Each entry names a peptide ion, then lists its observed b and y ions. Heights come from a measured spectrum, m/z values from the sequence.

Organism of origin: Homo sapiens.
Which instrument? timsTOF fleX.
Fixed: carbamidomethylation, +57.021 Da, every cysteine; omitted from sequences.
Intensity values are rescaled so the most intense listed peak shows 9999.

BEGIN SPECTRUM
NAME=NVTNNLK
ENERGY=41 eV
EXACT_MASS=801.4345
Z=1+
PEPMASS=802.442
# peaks
{315.166, 1279} <b3>
{488.283, 9652} <y4>
{543.252, 9184} <b5>
{589.330, 9999} <y5>
{656.336, 8373} <b6>
{688.399, 6513} <y6>
END SPECTRUM

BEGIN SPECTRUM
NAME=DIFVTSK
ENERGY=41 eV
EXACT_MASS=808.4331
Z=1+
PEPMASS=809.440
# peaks
{335.193, 6547} <y3>
{376.187, 5454} <b3>
{434.261, 4272} <y4>
{475.255, 6454} <b4>
{576.303, 9999} <b5>
{581.329, 909} <y5>
{663.335, 2181} <b6>
{694.413, 4272} <y6>
END SPECTRUM

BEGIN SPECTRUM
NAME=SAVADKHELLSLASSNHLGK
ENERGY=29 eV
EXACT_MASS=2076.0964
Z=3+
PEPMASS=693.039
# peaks
{317.218, 4077} <y3>
{407.214, 6088} <y8^2+>
{419.706, 5976} <b8^2+>
{463.756, 3859} <y9^2+>
{476.248, 9291} <b9^2+>
{507.272, 5273} <y10^2+>
{532.790, 5707} <b10^2+>
{563.814, 3859} <y11^2+>
{572.304, 2119} <b6>
{576.306, 6303} <b11^2+>
{632.848, 3859} <b12^2+>
{655.352, 3369} <y6>
{668.367, 4021} <b13^2+>
{684.878, 3859} <y13^2+>
{709.363, 2771} <b7>
{711.883, 4782} <b14^2+>
{742.384, 5053} <y7>
{753.407, 5380} <y14^2+>
{813.421, 9999} <y8>
{817.455, 4672} <y15^2+>
{838.405, 2881} <b8>
{874.968, 2282} <y16^2+>
{910.487, 3423} <y17^2+>
{926.505, 1196} <y9>
{937.492, 3369} <b18^2+>
{951.489, 3913} <b9>
{995.539, 4455} <y19^2+>
{1013.537, 6904} <y10>
{1064.573, 598} <b10>
{1126.621, 2010} <y11>
{1151.605, 3098} <b11>
{1239.706, 489} <y12>
END SPECTRUM

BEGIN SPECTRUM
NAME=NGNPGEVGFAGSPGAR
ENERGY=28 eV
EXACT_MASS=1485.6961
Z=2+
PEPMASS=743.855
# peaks
{383.167, 7060} <b4>
{400.230, 4587} <y4>
{544.284, 5410} <y6>
{569.231, 9999} <b6>
{615.321, 6118} <y7>
{668.300, 4824} <b7>
{725.321, 4941} <b8>
{762.389, 7411} <y8>
{819.411, 5649} <y9>
{872.390, 5058} <b9>
{918.479, 1294} <y10>
{1087.480, 2705} <b12>
{1104.543, 5292} <y12>
{1201.596, 5527} <y13>
END SPECTRUM

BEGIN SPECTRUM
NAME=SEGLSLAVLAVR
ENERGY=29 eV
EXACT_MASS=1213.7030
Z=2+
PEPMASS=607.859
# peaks
{217.082, 5629} <b2>
{274.103, 3999} <b3>
{345.224, 1999} <y3>
{387.187, 3186} <b4>
{458.309, 4963} <y4>
{474.219, 7924} <b5>
{557.377, 9037} <y5>
{587.304, 2666} <b6>
{628.414, 9999} <y6>
{658.341, 2444} <b7>
{741.498, 7406} <y7>
{828.530, 8295} <y8>
{870.493, 4519} <b9>
{941.530, 1704} <b10>
{941.614, 4370} <y9>
{998.636, 6518} <y10>
END SPECTRUM